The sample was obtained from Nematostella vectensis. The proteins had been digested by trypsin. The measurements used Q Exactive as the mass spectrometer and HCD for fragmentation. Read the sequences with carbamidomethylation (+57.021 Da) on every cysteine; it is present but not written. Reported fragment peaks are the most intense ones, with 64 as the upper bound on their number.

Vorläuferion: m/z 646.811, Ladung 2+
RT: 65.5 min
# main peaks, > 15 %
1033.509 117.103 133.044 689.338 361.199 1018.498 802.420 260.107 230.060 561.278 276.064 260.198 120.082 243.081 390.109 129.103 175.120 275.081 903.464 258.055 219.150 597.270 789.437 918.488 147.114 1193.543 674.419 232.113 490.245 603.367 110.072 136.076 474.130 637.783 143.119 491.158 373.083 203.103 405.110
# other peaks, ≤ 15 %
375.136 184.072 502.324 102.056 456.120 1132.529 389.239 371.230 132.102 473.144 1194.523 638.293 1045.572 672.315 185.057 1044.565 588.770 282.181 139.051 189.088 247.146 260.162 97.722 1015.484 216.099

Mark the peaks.
102.056 (imm. E), 129.103 (y(1)-H2O), 133.044 (imm. C(cam)), 147.114 (y(1)), 232.113 (a(2)), 260.107 (b(2)), 260.198 (y(2)), 371.230 (y(3)-H2O), 375.136 (b(3)), 389.239 (y(3)), 405.110 (internal CDE), 502.324 (y(4)), 597.270 (y(10)(2+)), 603.367 (y(5)), 638.293 (prec-NH3(2+)), 674.419 (y(6)), 789.437 (y(7)), 918.488 (y(8)), 1015.484 (y(9)-H2O), 1033.509 (y(9)), 1193.543 (y(10))

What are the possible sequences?
VCDEDATLELK
ID confidence: very high, 99%
Lower-ranked matches: none close

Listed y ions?
y1, y2, y3, y4, y5, y6, y7, y8, y9 and y10.

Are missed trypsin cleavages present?
None present.

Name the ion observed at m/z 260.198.
It is y(2) at m/z 260.198: the last 2 residues (LK), charge 1+.

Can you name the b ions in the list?
b2 and b3.